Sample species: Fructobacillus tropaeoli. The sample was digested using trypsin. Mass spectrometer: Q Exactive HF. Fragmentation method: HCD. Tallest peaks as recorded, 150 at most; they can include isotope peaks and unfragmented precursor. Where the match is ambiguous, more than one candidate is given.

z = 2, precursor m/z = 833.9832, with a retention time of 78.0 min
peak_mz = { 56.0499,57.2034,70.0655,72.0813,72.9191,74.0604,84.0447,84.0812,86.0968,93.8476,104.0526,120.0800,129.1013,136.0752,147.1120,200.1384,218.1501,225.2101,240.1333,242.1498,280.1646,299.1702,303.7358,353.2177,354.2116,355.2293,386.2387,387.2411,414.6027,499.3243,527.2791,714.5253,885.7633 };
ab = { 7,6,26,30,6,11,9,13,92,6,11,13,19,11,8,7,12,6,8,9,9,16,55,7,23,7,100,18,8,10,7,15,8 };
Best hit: AGLGMVDGILQLIPAAK (90%)
Modified residues: none; Error: +1.8 ppm; Organism: Fructobacillus tropaeoli; Precursor neutral mass: 1665.952 Da
Assigned peaks: 147.1120: y1 +K, 218.1501: y2 +A, 386.2387: y4 +PA, 499.3243: y5 +I, 242.1498: b3 +AGL, 299.1702: b4 +G, 129.1013: y1-H2O, 200.1384: y2-H2O, 240.1333: internal-PAA, 353.2177: internal-IPAA, 70.0655: imm. P, 72.0813: imm. V, 84.0447: imm. Q-NH3, 84.0812: imm. K-NH3, 86.0968: imm. L/I, 104.0526: imm. M, 387.2411: y4 13C